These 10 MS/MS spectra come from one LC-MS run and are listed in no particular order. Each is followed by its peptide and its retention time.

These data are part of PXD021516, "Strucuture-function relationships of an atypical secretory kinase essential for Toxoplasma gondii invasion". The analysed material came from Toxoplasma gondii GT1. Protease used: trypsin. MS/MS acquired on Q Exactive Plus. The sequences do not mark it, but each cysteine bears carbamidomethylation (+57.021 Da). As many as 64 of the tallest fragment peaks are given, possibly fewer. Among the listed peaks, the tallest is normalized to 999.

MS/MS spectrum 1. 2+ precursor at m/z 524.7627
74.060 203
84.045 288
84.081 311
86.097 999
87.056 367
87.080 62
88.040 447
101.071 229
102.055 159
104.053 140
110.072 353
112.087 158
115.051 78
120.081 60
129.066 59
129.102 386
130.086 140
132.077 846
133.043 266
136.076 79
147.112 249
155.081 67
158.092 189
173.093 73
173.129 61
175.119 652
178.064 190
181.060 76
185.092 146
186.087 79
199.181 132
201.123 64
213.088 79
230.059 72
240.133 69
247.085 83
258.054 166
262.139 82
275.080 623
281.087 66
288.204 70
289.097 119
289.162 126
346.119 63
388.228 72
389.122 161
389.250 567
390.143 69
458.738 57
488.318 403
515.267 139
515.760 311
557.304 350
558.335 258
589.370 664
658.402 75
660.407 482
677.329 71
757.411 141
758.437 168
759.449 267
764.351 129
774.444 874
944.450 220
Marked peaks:
| m/z | ion |
|---|---|
| 74.06 | immonium T |
| 86.10 | immonium L/I |
| 87.06 | a1 |
| 112.09 | immonium R-NH3 |
| 133.04 | immonium C(cam) |
| 155.08 | int(AT-H2O) |
| 158.09 | y1-NH3 |
| 173.09 | int(AT) |
| 173.13 | int(TV-CO) |
| 175.12 | y1 |
| 186.09 | int(NA) |
| 201.12 | int(TV) |
| 247.09 | a2 |
| 258.05 | b2-NH3 |
| 275.08 | b2 |
| 288.20 | y2 |
| 346.12 | int(CNA) |
| 389.12 | b3 |
| 389.25 | y3 |
| 458.74 | y8-H2O²⁺ |
| 488.32 | y4 |
| 515.76 | parent-H2O²⁺ |
| 589.37 | y5 |
| 660.41 | y6 |
| 757.41 | y7-NH3 |
| 774.44 | y7 |
Possible identities:
1. NCNATVTLR: very strong, 99%
Probably mixed in: CQTVAVVGGR/2 at m/z 523.77, with b2 289.10, y3 289.16, y4 388.23, b3 390.14, y6 558.34
RT (min): 23.2

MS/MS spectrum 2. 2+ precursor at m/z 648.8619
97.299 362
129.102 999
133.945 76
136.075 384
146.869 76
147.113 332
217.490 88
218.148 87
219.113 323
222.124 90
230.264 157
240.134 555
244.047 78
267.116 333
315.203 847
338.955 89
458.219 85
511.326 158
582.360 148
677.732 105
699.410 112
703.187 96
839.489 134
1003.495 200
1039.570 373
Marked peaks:
| m/z | ion |
|---|---|
| 129.10 | y1-H2O |
| 147.11 | y1 |
| 218.15 | y2 |
| 240.13 | b2-H2O |
| 315.20 | y3 |
| 458.22 | b4 |
| 511.33 | y5 |
| 582.36 | y6 |
| 839.49 | y9 |
| 1039.57 | y11 |
Possible identities:
1. EKAESAVAPVPAK: very strong, 99%
RT (min): 20.3

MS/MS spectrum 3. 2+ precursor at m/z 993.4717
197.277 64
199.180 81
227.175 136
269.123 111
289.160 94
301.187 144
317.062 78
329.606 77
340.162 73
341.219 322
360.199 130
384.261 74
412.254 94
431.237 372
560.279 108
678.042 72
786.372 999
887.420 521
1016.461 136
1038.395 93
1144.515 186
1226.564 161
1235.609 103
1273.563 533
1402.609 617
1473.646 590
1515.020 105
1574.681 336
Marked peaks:
| m/z | ion |
|---|---|
| 199.18 | a2 |
| 227.18 | b2 |
| 289.16 | y2 |
| 341.22 | b3 |
| 360.20 | y3 |
| 384.26 | a4 |
| 412.25 | b4 |
| 431.24 | y4 |
| 560.28 | y5 |
| 786.37 | y7 |
| 887.42 | y8 |
| 1016.46 | y9 |
| 1144.52 | y10 |
| 1273.56 | y11 |
| 1402.61 | y12 |
| 1473.65 | y13 |
| 1574.68 | y14 |
Possible identities:
1. LLNATAEEQETPEEAANR: very strong, 99%
RT (min): 31.0

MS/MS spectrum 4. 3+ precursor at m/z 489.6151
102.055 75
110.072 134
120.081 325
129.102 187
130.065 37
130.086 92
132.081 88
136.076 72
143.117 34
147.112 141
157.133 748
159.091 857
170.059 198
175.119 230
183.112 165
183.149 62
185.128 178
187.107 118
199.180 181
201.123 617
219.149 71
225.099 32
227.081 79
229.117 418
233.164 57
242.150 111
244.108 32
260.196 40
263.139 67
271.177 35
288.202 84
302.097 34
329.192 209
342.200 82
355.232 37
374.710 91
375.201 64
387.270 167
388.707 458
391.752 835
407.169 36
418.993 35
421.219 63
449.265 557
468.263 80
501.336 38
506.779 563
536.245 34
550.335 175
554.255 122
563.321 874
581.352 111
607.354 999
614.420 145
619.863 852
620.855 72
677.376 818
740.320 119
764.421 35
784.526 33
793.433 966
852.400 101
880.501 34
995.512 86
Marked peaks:
| m/z | ion |
|---|---|
| 157.13 | int(AL-CO) |
| 175.12 | y1 |
| 185.13 | int(AL) |
| 201.12 | a2 |
| 229.12 | b2 |
| 302.10 | int(DDA) |
| 329.19 | y3 |
| 342.20 | b3 |
| 391.75 | y7²⁺ |
| 449.27 | y8²⁺ |
| 468.26 | y4-NH3 |
| 506.78 | y9²⁺ |
| 563.32 | y10²⁺ |
| 581.35 | y5-NH3 |
| 619.86 | y11²⁺ |
| 677.38 | y12²⁺ |
| 880.50 | y8-NH3 |
Possible identities:
1. IDILDDALLRPGR: very strong, 99%
RT (min): 47.7

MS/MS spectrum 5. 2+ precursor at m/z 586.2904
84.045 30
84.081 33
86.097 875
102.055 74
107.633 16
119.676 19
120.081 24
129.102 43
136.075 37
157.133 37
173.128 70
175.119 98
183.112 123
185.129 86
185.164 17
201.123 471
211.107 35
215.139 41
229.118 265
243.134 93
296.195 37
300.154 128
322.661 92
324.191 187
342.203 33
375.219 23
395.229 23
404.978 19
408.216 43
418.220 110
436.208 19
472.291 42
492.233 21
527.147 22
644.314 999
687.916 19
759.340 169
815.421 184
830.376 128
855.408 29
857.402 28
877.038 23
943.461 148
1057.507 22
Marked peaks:
| m/z | ion |
|---|---|
| 84.05 | immonium E-H2O |
| 86.10 | immonium L/I |
| 102.06 | a1 |
| 157.13 | int(LA-CO) |
| 175.12 | y1 |
| 185.13 | int(LA) |
| 201.12 | a2 |
| 211.11 | b2-H2O |
| 229.12 | b2 |
| 300.15 | int(LAD) |
| 322.66 | y5²⁺ |
| 324.19 | b3-H2O |
| 342.20 | b3 |
| 395.23 | b4-H2O |
| 418.22 | y3 |
| 644.31 | y5 |
| 759.34 | y6 |
| 830.38 | y7 |
| 943.46 | y8 |
Possible identities:
1. EVLADPEGWR: very strong, 99%
RT (min): 38.4

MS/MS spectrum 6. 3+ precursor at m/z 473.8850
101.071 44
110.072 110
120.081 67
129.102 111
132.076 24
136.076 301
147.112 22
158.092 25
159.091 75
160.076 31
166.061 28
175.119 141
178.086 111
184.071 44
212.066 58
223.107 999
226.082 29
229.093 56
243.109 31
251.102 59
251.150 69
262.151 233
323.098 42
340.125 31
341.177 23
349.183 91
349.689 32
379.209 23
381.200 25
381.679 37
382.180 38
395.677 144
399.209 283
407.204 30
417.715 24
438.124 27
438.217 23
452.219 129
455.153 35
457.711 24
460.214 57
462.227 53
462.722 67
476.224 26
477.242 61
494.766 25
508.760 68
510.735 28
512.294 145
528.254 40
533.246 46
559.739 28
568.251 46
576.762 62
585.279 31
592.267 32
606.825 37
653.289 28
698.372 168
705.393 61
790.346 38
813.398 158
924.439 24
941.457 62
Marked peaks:
| m/z | ion |
|---|---|
| 101.07 | immonium Q |
| 110.07 | immonium H |
| 136.08 | immonium Y |
| 158.09 | y1-NH3 |
| 159.09 | immonium W |
| 175.12 | y1 |
| 223.11 | a2 |
| 229.09 | int(NN) |
| 243.11 | int(NQ) |
| 251.10 | b2 |
| 262.15 | y2 |
| 341.18 | y5-NH3²⁺ |
| 349.69 | y5²⁺ |
| 381.20 | y3-H2O |
| 382.18 | y3-NH3 |
| 399.21 | y3 |
| 407.20 | y6²⁺ |
| 462.23 | y7-H2O²⁺ |
| 462.72 | y7-NH3²⁺ |
| 512.29 | y4 |
| 528.25 | y8²⁺ |
| 576.76 | y9-NH3²⁺ |
| 585.28 | y9²⁺ |
| 698.37 | y5 |
| 813.40 | y6 |
| 924.44 | y7-NH3 |
| 941.46 | y7 |
Possible identities:
1. SYNNQDWLHSR: very strong, 99%
Probably mixed in: IHDAESHILITADQSSR/4 at m/z 473.99, with b2 251.15, y3 349.18, y4 477.24, y5 592.27, b6 653.29, b7 790.35
RT (min): 30.9

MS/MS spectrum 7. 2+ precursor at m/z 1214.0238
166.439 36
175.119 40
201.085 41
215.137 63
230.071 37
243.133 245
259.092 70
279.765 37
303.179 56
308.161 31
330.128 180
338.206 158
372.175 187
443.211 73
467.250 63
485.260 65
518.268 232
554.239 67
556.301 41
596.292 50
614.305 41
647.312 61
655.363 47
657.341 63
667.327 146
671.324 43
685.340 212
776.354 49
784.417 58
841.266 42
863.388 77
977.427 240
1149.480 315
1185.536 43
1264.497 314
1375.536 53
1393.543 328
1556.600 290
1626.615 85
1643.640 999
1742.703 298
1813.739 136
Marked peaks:
| m/z | ion |
|---|---|
| 175.12 | y1 |
| 201.09 | int(EA) |
| 215.14 | a2 |
| 243.13 | b2 |
| 259.09 | int(EE) |
| 303.18 | y2 |
| 330.13 | int(EEA) |
| 338.21 | b3-H2O |
| 372.18 | int(LEE) |
| 443.21 | int(LEEA) |
| 467.25 | b4-H2O |
| 485.26 | b4 |
| 518.27 | y4 |
| 596.29 | b5-H2O |
| 614.31 | b5 |
| 647.31 | y5 |
| 657.34 | a6 |
| 667.33 | b6-H2O |
| 685.34 | b6 |
| 776.35 | y6 |
| 784.42 | b7 |
| 863.39 | y7 |
| 977.43 | y8 |
| 1149.48 | y10 |
| 1264.50 | y11 |
| 1375.54 | y12-H2O |
| 1393.54 | y12 |
| 1556.60 | y13 |
| 1626.62 | y14-NH3 |
| 1643.64 | y14 |
| 1742.70 | y15 |
| 1813.74 | y16 |
Possible identities:
1. ELLEEAVSYEDGDNSEESQQR: very strong, 99%
RT (min): 41.1

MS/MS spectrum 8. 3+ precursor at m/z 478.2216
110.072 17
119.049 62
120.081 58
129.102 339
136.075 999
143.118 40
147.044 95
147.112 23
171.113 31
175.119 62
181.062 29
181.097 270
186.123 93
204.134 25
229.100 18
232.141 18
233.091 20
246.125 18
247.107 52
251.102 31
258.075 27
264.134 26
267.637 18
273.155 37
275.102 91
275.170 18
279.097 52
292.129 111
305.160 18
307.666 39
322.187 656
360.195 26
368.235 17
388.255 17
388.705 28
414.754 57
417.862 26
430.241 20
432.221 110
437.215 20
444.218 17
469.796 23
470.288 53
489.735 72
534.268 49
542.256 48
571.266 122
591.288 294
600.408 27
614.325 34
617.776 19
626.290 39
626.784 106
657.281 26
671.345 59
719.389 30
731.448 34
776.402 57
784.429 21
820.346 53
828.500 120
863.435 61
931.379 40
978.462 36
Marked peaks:
| m/z | ion |
|---|---|
| 120.08 | immonium F |
| 136.08 | immonium Y |
| 175.12 | y1 |
| 186.12 | int(GK) |
| 251.10 | int(YD-CO) |
| 264.13 | a2 |
| 267.64 | y4²⁺ |
| 273.16 | int(SGK) |
| 275.10 | b2-NH3 |
| 279.10 | int(YD) |
| 292.13 | b2 |
| 305.16 | y2-NH3 |
| 322.19 | y2 |
| 360.20 | y6²⁺ |
| 388.71 | y7²⁺ |
| 432.22 | y8²⁺ |
| 437.22 | y3 |
| 489.74 | y9²⁺ |
| 534.27 | y4 |
| 571.27 | y10²⁺ |
| 591.29 | y5 |
| 626.29 | y11-H2O²⁺ |
| 626.78 | y11-NH3²⁺ |
| 776.40 | y7 |
| 863.44 | y8 |
| 978.46 | y9 |
Possible identities:
1. YQYDSGKGPDFR: very strong, 99%
Probably mixed in: KPMIVLAGK/2 at m/z 478.80, with y1 147.11, y2 204.13, y3 275.17, y4 388.26, y6 600.41, y7 731.45, y8 828.50
RT (min): 27.9

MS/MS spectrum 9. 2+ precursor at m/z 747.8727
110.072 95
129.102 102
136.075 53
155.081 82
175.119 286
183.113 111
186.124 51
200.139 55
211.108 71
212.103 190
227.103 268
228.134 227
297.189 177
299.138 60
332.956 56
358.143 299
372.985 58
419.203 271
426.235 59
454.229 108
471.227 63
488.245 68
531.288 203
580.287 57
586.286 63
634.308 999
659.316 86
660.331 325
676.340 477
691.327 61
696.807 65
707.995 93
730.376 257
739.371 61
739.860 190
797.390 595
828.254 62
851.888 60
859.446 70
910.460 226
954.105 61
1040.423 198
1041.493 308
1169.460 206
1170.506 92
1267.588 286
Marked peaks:
| m/z | ion |
|---|---|
| 110.07 | immonium H |
| 175.12 | y1 |
| 200.14 | a2 |
| 211.11 | b2-NH3 |
| 212.10 | int(NP) |
| 227.10 | int(PE) |
| 228.13 | b2 |
| 297.19 | a3 |
| 358.14 | int(PEM) |
| 426.24 | a4 |
| 454.23 | b4 |
| 471.23 | int(PEMI) |
| 531.29 | y5 |
| 634.31 | y11²⁺ |
| 660.33 | y6 |
| 691.33 | y12²⁺ |
| 797.39 | y7 |
Possible identities:
1. LNPEMIHETSAPR: very strong, 99%
RT (min): 28.8

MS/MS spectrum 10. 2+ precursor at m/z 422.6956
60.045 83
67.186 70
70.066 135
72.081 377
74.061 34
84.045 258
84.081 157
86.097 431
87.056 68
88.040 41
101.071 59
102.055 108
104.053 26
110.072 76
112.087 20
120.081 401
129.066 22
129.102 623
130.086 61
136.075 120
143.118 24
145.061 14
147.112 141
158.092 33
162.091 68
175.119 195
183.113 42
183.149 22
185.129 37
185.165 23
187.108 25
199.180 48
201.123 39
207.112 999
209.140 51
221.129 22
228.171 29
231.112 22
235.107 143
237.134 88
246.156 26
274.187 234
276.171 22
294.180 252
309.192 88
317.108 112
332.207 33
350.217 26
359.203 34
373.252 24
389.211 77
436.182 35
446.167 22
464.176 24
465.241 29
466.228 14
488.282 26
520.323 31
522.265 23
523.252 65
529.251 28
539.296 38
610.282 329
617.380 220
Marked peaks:
| m/z | ion |
|---|---|
| 60.05 | a1 |
| 84.08 | immonium K-NH3 |
| 88.04 | immonium D |
| 120.08 | immonium F |
| 129.10 | y1-H2O |
| 130.09 | y1-NH3 |
| 147.11 | y1 |
| 207.11 | a2 |
| 235.11 | b2 |
| 276.17 | y2-H2O |
| 294.18 | y2 |
| 317.11 | int(SGGD) |
| 436.18 | b5 |
| 466.23 | y4 |
| 523.25 | y5 |
| 610.28 | y6 |
Possible identities:
1. SFSGGDFK: very strong, 99%
Probably mixed in: HVIDGQEVDVR/3 at m/z 422.89, with y1 175.12, b2 237.13, y2 274.19, b3 350.22, y3 389.21, b4 465.24, y4 488.28, b5 522.27
RT (min): 25.7